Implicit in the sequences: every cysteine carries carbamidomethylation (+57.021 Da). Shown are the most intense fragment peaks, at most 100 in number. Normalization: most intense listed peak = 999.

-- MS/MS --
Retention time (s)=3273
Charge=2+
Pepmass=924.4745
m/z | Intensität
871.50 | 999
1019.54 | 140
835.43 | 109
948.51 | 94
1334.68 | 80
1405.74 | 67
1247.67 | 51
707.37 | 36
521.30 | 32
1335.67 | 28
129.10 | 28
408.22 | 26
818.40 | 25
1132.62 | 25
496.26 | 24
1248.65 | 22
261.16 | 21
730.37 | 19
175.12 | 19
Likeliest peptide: AGVGGTASDIAIQADLFNK (very strong)
Theoretical neutral mass: 1846.9425 Da
Matched intensity: 41%
Bonds covered: 11 of 18
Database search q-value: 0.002
Source protein: ATP-dependent Clp protease proteolytic subunit (clpP, A0A9R0UC01)
Position in protein: 128-146
Assignments: 261.16 is y2 | 408.22 is y3 | 521.30 is y4 | 707.37 is y6 | 835.43 is y7 | 948.51 is y8 | 1019.54 is y9 | 1132.62 is y10 | 1247.67 is y11 | 1334.68 is y12 | 1405.74 is y13 | 129.10 is y1-18 | 818.40 is y7-17 | 496.26 is b7-18

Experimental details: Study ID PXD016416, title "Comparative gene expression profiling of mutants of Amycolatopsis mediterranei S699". The sample material stems from Amycolatopsis mediterranei S699. Recorded for this sample: material: cells. Digestion was done with trypsin. The mass spectrometer used for acquisition was Q Exactive.